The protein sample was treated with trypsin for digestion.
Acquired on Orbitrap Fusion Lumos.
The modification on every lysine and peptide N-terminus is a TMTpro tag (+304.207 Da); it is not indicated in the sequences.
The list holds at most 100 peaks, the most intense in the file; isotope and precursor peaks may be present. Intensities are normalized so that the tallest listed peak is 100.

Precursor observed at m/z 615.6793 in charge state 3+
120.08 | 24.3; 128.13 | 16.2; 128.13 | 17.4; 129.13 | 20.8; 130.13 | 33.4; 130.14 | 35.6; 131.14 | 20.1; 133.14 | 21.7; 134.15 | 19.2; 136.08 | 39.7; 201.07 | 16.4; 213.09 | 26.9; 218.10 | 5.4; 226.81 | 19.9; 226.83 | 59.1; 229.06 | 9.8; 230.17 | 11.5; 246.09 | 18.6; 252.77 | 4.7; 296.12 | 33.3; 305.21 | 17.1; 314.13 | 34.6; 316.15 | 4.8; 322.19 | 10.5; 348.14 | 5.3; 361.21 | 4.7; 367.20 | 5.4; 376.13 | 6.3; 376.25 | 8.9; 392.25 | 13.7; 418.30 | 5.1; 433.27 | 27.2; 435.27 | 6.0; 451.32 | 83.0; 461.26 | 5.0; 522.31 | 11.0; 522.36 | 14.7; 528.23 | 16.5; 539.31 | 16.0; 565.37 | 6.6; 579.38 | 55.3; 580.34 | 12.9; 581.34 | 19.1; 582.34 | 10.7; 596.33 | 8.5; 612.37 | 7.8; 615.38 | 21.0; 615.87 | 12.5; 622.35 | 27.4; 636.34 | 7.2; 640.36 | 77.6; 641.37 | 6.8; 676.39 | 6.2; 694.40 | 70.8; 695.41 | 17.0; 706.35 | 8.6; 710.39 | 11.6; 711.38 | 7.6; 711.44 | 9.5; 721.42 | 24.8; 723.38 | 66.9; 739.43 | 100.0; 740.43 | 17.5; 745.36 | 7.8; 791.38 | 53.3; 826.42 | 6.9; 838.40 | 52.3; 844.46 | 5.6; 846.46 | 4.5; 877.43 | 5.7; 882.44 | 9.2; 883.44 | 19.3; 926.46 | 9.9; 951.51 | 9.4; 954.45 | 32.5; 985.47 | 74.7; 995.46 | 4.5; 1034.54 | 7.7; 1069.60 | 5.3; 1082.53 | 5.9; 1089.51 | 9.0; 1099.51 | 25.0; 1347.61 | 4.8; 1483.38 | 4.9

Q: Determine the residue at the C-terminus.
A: K (lysine).

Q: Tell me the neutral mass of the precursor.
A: 1844.016 Da, obtained as 3 × (m/z − 1.00728).

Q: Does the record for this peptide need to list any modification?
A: None to report.

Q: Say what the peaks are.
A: 451.32 -> y1 | 522.36 -> y2 | 579.38 -> y3 | 694.40 -> y4 | 392.25 -> b1 | 539.31 -> b2 | 640.36 -> b3 | 739.43 -> b4 | 951.51 -> b6 | 676.39 -> y4-H2O | 622.35 -> b3-H2O | 721.42 -> b4-H2O | 1034.54 -> b7-H2O | 612.37 -> a3 | 296.12 -> PDT-H2O internal | 314.13 -> PDT internal | 316.15 -> DTV internal | 528.23 -> PDTVD internal | 120.08 -> immonium F | 305.21 -> cleaved tag | 128.13 -> reporter | 128.13 -> reporter | 129.13 -> reporter | 130.13 -> reporter | 130.14 -> reporter | 131.14 -> reporter | 133.14 -> reporter | 134.15 -> reporter | 641.37 -> b3 iso1 | 695.41 -> y4 iso1 | 740.43 -> b4 iso1

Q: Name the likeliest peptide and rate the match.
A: {"SFTVPDTVDGAK": 0.99}

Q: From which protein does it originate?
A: Low molecular weight heat shock protein (hspA, Q6MHC0), residues 96 to 107.